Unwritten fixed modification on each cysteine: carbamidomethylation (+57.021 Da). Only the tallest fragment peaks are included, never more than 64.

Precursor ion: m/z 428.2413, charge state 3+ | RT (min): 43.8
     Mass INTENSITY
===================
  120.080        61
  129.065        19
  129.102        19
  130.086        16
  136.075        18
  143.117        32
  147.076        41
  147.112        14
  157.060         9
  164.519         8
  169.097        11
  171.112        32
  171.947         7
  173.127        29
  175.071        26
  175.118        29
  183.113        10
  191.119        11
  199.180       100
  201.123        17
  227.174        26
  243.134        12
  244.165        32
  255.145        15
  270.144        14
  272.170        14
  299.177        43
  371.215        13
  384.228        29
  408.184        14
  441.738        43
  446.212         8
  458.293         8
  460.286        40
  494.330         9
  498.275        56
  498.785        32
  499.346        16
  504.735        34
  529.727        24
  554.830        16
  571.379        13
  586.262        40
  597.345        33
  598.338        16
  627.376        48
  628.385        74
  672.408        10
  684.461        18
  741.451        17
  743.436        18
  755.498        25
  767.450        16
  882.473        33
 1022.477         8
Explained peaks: y1+ (175.118) | y4+ (460.286) | y5+ (597.345) | y5++ (299.177) | y7+ (767.450) | y7++ (384.228) | y8+ (882.473) | y8++ (441.738) | y10++ (554.830) | y11++ (598.338) | b2+ (175.071) | b2-H2O+ (157.060) | b3-H2O+ (270.144) | a2+ (147.076)
Peptide: SSLLDGLHATLR (0.99)
Modifications: none
Mass error: -1.6 ppm
Share of listed intensity explained: 28%
Precursor neutral mass: 1281.702 Da
Order not fixed by the main ion series: G6-L7, A9-L11

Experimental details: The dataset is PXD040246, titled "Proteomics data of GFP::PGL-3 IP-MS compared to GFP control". Sample source (organism): Caenorhabditis elegans. Experimental condition: material: embryos; treatment: heat stress (26 °C); extract: GFP-Trap immunoprecipitation. The sample was digested using trypsin. Acquired on Orbitrap Exploris 480 with HCD.